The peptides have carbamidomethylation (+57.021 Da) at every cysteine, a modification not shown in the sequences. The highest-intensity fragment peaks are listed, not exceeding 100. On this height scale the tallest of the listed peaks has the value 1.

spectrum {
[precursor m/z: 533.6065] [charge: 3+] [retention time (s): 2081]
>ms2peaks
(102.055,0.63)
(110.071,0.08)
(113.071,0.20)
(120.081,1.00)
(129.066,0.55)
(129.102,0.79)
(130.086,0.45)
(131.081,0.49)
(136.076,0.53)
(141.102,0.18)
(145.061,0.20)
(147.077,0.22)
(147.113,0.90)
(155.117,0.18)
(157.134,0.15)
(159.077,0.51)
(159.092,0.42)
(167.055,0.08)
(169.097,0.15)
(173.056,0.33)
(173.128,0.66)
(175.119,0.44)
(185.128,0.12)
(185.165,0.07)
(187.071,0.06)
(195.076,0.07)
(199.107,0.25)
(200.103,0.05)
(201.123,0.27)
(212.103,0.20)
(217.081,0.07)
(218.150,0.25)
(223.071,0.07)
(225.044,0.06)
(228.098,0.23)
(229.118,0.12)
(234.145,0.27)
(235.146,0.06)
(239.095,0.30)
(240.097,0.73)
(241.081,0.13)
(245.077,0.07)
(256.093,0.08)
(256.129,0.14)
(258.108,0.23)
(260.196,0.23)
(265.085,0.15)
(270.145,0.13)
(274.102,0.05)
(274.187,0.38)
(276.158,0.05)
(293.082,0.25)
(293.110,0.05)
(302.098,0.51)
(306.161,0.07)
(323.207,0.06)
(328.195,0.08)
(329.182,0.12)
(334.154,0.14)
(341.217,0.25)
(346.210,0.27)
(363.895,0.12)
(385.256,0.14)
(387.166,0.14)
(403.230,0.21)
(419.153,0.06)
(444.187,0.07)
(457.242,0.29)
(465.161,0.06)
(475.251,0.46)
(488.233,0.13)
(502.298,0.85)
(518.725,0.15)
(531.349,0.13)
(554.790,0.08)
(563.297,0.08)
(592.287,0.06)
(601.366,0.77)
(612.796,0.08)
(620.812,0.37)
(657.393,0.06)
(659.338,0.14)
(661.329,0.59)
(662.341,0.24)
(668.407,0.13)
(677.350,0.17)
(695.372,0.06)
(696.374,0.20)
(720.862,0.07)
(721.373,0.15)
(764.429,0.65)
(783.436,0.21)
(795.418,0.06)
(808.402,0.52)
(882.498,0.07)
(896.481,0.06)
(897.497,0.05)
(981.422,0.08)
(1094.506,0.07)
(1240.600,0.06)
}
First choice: ASSLN(deam)ENVDHSALLK
ID confidence: 90%
Alternative assignments: ASSLNEN(deam)VDHSALLK (5%)
Same sequence; the site is what is uncertain.
Mods: deamidation on N5
Formula: C67H111N19O26
Theoretical neutral mass: 1597.7948 Da
Precursor mass error: +1.8 ppm
Matched intensity: 24%
Cleavages seen: 10 of 14
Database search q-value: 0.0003
Observed mass: 1597.798 Da
Assigned peaks under the best match:
102.055: Imm-E
110.071: Imm-H
129.102: y1-H2O
130.086: y1-NH3
131.081: a2
147.113: y1
159.077: b2
228.098: b3-H2O
260.196: y2
531.349: y5
554.790: y10-NH3++
563.297: y10++
620.812: y11++
668.407: y6
677.350: y12++
720.862: y13++
783.436: y7
882.498: y8
1240.600: y11

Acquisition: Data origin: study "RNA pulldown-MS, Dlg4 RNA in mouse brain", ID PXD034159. The sample under study is from Mus musculus. The sample: material: brain lysate; extract: RNA pulldown eluate (biotin elution). Digestion of the proteins employed trypsin. Mass spectrometer used: Q Exactive HF.